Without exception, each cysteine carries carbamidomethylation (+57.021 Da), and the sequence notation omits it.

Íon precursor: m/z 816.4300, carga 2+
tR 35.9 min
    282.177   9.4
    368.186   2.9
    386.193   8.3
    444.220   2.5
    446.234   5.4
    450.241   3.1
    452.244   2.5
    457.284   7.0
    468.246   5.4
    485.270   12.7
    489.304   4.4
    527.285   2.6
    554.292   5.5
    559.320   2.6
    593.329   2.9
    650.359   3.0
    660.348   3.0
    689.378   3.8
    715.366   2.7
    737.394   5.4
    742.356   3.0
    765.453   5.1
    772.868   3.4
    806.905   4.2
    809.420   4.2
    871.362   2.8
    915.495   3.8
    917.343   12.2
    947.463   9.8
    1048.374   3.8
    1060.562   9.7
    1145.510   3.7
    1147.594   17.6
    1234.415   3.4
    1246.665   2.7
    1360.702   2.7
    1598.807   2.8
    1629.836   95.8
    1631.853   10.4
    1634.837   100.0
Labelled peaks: 489.30: y4, 689.38: y6 +EA, 947.46: y8 +EE, 1060.56: y9 +L, 1147.59: y10 +S, 1246.67: y11 +V, 1360.70: y12 +N, 485.27: b5, 368.19: b4-H2O, 468.25: b5-NH3, 554.29: b6-H2O, 1631.85: prec
Putative peptide: ATVNVSLEEEATQLK, almost certain
Calculated monoisotopic mass: 1630.8414 Da
Error: +2.5 ppm
Intensity explained: 22%
Backbone bonds with an ion: 7 of 14
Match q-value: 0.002
Neutral mass: 1630.845 Da

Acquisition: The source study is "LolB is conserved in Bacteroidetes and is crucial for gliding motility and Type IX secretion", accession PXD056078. Sample source (organism): Flavobacterium johnsoniae. Peptides were generated by digestion with trypsin. Instrument used: timsTOF Pro.